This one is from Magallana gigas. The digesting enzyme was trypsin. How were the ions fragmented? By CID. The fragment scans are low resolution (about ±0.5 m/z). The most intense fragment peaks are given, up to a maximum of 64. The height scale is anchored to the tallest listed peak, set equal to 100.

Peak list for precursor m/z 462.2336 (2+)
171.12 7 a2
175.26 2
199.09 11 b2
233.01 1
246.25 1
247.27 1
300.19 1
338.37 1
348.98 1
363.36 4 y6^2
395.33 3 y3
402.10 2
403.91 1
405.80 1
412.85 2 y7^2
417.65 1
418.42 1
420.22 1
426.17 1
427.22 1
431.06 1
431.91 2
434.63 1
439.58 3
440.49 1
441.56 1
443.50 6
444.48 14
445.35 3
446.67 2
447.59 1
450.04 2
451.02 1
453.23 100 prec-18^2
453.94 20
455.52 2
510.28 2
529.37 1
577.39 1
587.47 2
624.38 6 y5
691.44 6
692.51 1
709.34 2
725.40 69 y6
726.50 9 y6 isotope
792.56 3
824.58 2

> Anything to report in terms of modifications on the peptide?
The answer is no.

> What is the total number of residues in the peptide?
Residue count: 8.

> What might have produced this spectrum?
* VVTNDGYR 99%

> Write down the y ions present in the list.
y3, y5, y6 and y7.

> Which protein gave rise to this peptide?
Sortilin-related receptor (CGI_10011205, K1QXA9), residues 1973 to 1980; number of other genes with the same peptide: 1.

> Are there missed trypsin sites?
No, none.